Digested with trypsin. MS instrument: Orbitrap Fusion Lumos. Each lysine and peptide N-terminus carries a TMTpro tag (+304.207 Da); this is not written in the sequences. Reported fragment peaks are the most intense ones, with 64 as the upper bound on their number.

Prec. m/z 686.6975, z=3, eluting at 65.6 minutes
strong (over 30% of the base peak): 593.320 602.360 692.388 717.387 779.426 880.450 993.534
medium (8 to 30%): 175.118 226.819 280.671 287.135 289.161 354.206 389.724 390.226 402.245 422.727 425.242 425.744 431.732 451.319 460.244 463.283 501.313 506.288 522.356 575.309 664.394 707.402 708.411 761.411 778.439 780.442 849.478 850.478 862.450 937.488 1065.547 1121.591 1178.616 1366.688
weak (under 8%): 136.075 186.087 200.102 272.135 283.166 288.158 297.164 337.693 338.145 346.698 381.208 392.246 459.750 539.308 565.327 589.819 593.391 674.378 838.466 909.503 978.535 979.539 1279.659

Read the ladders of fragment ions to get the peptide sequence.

From precursor m/z 686.6975 and charge 3+, the neutral mass comes to 2057.071 Da.

y-ion series, C-terminus onward, starting at 19.018 (water plus a proton):
y1 175.118: +156.100 = R
y2 289.161: +114.043 = N
y3 402.245: +113.084 = L/I
y4 501.313: +99.068 = V
y5 602.360: +101.047 = T
y6 717.387: +115.027 = D
y7 880.450: +163.063 = Y
y8 993.534: +113.084 = L/I
y9 1121.591: +128.057 = Q
y11 1279.659: +158.068 = maybe A + S, or G + T; order not shown
y12 1366.688: +87.029 = S
Intact peptide (MH+) less the final y ion: 691.39 = a stretch of undetermined residues

We read the b series from the N-terminus, starting from a proton (1.007):
b1 392.246: +391.239 = S with the terminal +304.21
b2 506.288: +114.042 = N
b3 593.320: +87.032 = S
b4 692.388: +99.068 = V
b5 779.426: +87.038 = S
b7 937.488: +158.062 = maybe A + S, or G + T; order not shown
b8 1065.547: +128.059 = Q

Reading, N- to C-terminus: SNSVS[158.062 Da]QLYDTVLNR (unresolved stretches are given as masses). L is written for L/I.

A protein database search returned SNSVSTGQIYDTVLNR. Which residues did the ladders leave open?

TG accounts for the 158.062 gap (calc. 158.069).
The whole peptide comes to 2057.071 Da, against 2057.071 measured.

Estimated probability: 0.99
Annotated peaks: 136.08 immonium Y; 175.12 y1; 186.09 GQ internal; 272.14 y2-NH3; 287.14 TGQ internal; 289.16 y2; 392.25 b1; 402.25 y3; 501.31 y4; 506.29 b2; 565.33 a3; 575.31 b3-H2O; 593.32 b3; 602.36 y5; 664.39 a4; 674.38 b4-H2O; 692.39 b4; 717.39 y6; 761.41 b5-H2O; 779.43 b5; 862.45 b6-H2O; 880.45 y7; 937.49 b7; 993.53 y8; 1065.55 b8; 1121.59 y9; 1279.66 y11; 1366.69 y12
Likely interfering peptide: GTPFAAQVAAEDAAK (3+, m/z 685.72): 451.32 y1; 463.28 b2; 522.36 y2; 593.39 y3; 707.40 b4; 778.44 b5; 849.48 b6; 979.54 y7